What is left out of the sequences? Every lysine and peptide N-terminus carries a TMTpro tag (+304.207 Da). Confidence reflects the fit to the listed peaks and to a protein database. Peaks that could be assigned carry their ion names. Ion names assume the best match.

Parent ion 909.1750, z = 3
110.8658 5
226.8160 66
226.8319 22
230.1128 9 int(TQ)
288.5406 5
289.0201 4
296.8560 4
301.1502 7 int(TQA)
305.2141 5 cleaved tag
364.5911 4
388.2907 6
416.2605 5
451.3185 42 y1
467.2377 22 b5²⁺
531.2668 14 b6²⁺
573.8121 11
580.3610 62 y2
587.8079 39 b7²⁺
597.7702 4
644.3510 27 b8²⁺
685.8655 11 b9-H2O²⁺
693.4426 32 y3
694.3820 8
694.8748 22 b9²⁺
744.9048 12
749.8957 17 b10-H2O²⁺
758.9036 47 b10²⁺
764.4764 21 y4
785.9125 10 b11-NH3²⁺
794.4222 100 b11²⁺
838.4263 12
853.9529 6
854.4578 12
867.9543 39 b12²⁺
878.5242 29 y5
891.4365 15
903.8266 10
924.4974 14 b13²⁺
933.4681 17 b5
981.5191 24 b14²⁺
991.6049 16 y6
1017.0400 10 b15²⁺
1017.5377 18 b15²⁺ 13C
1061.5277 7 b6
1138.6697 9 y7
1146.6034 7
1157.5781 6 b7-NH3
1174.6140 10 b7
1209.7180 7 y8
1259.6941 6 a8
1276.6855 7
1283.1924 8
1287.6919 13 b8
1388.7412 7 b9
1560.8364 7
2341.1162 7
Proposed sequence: DRNQDQLITQAFLNAIEK (99%)
PTMs: only the fixed ones
Chemical formula: C107[13C]14H199N29[15N]4O37
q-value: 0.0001
Measured neutral mass: 2724.503 Da
Order taken from the database: D1-D5

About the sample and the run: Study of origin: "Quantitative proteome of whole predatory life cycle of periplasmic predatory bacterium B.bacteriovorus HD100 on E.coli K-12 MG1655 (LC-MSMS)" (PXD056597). The analysed material came from Bdellovibrio bacteriovorus HD100. Sample details: strain: HD100 and K-12 MG1655; material: cell pellet; genotype: wild type; medium: Ca/HEPES buffer. The digest was prepared with trypsin. Data were collected on Orbitrap Fusion Lumos.